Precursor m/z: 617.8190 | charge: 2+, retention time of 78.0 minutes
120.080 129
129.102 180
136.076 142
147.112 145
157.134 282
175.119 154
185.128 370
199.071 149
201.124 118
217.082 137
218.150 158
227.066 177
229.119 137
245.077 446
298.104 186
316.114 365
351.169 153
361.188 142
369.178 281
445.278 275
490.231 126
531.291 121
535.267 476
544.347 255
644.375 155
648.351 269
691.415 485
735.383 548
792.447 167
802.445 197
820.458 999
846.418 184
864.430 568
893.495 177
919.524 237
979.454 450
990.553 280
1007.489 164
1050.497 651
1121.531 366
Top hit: EDAVEFVNLAK
Confidence: high, 99%
Other possibilities: nothing close
Chemical formula: C55H87N13O19
Mass error: -0.5 ppm
Precursor neutral mass: 1233.623 Da
Residues the ladder does not order: E1-D2, N8-L9
Interpreted peaks: imm(F) (120.080), y1-H2O (129.102), y1 (147.112), int. LA-CO (157.134), int. LA (185.128), y2-NH3 (201.124), a2 (217.082), y2 (218.150), b2-H2O (227.066), int. VE (229.119), b2 (245.077), b3-H2O (298.104), b3 (316.114), int. FVN (361.188), y4 (445.278), int. EFVN (490.231), y5 (544.347), y6 (691.415), y7-H2O (802.445), y7 (820.458), y8 (919.524)

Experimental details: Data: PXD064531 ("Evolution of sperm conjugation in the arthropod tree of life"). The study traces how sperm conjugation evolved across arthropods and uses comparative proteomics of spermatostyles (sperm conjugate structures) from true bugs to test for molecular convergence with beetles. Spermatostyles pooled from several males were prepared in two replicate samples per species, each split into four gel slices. Conditions of this sample: organism: Cuerna striata; material: spermatostyles (pooled from several males); extract: SDS-PAGE gel slice, in-gel tryptic digest; fraction: gel slice 2. Cleaved with trypsin. What were the spectra measured on? Orbitrap Fusion Lumos.